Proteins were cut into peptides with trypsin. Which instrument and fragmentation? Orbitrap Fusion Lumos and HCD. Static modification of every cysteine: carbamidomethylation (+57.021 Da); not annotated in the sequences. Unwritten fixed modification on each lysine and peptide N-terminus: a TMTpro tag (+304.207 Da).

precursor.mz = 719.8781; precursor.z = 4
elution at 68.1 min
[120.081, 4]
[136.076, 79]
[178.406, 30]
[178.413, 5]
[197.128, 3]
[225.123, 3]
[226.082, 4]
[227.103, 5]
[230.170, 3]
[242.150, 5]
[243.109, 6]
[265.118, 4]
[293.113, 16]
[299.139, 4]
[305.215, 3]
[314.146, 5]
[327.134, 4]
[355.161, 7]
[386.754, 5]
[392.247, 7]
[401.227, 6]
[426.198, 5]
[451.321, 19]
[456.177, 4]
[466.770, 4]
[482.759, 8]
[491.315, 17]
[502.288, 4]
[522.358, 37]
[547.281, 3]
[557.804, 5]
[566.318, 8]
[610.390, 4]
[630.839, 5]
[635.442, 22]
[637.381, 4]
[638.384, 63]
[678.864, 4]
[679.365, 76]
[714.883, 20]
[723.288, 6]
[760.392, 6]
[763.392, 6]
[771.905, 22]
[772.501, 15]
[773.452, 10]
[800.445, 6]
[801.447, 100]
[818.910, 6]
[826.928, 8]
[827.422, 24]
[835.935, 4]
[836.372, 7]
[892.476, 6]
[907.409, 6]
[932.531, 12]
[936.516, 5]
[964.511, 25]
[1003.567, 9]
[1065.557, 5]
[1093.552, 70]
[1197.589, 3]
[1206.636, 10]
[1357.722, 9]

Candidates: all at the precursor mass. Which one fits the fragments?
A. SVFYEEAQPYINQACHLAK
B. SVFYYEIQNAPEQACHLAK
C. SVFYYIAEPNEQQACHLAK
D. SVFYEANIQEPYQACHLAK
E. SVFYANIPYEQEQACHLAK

Answer B: SVFYYEIQNAPEQACHLAK. Matched b and y fragment ions: 14 for A, 24 for B, 15 for C, 14 for D and 15 for E.

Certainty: 0.99
Peak labels: 120.081 = F immonium | 136.076 = Y immonium | 227.103 = int. PE | 242.150 = int. IQ | 243.109 = int. QN | 265.118 = int. YE-CO | 293.113 = int. YE | 299.139 = int. YY-CO | 305.215 = tag ion | 314.146 = int. QNA | 327.134 = int. YY | 355.161 = int. PEQ | 386.754 = y4++ | 392.247 = b1 | 426.198 = int. APEQ | 451.321 = y1 | 456.177 = int. YYE | 466.770 = y5++ | 491.315 = b2 | 502.288 = y6++ | 522.358 = y2 | 557.804 = y7-NH3++ | 566.318 = y7++ | 610.390 = a3 | 630.839 = y8++ | 635.442 = y3 | 638.384 = b3 | 679.365 = y9++ | 714.883 = y10++ | 723.288 = int. PEQACH | 763.392 = y11-NH3++ | 771.905 = y11++ | 772.501 = y4 | 773.452 = a4 | 801.447 = b4 | 826.928 = y12-H2O++ | 827.422 = y12-NH3++ | 835.935 = y12++ | 892.476 = y13++ | 932.531 = y5 | 936.516 = a5 | 964.511 = b5 | 1003.567 = y6 | 1065.557 = a6 | 1093.552 = b6 | 1206.636 = b7 | 1357.722 = y9